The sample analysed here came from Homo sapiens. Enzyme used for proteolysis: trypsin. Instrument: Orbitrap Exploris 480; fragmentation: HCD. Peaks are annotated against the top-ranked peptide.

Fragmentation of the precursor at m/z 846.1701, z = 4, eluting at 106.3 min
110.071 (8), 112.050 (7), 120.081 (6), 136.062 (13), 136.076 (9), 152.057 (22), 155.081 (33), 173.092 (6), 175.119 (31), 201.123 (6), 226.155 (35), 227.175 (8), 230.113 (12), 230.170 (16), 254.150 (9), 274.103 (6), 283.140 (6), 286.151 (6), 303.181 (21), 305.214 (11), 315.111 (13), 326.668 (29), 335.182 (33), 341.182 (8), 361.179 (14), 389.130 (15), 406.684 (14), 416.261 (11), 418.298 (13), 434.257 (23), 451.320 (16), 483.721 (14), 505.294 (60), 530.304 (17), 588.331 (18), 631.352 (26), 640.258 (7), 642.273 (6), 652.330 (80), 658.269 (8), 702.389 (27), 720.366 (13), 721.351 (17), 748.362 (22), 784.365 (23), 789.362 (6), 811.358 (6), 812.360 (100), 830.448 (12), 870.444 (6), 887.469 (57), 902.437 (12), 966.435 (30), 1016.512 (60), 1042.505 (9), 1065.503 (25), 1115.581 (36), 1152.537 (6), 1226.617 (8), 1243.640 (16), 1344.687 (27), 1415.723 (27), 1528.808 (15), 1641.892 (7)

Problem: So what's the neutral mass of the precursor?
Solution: A neutral mass of 3380.651 Da follows from (m/z − 1.00728) × 4.

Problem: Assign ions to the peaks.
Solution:
y1 175.119
y2 303.181
y3 416.261
y4 530.304
y5 631.352
y6 702.389
y7 830.448
y8 887.469
y9 1016.512
y10 1115.581
y11 1243.640
y12 1344.687
y13 1415.723
y14 1528.808
y15 1641.892
b1 434.257
b2 505.294
b3 652.330
b4 812.360
b6 966.435
b7 1065.503
b8 1152.537
y2-17 286.151
y8-17 870.444
y11-17 1226.617
b3-64 588.331
b4-64 748.362
b6-64 902.437
a4 784.365
internal PG 155.081
internal AT 173.092
internal SL 201.123
internal LL 227.175
internal TQ 230.113
internal PGV 254.150
internal SGE 274.103
internal C[Carbamidomethyl]PG 315.111
internal PGVS 341.182
internal SGED 389.130
intact tag 305.214

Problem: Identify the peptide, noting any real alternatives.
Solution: [TMTpro]-EAM[Oxidation]C[Carbamidomethyl]PGVSGEDSSLLLATQVEGQATNLQR
Reliability: 99%
Other contenders: none

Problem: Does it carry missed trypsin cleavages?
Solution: None were missed.

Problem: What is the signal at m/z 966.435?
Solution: m/z 966.435 corresponds to b6, i.e. the first 6 residues (EAMCPG), charge 1+.

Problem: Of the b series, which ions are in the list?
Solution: b1, b2, b3, b4, b6, b7 and b8.

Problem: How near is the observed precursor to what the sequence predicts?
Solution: The calculated m/z comes out at 846.1701, for an error of 0.0 ppm.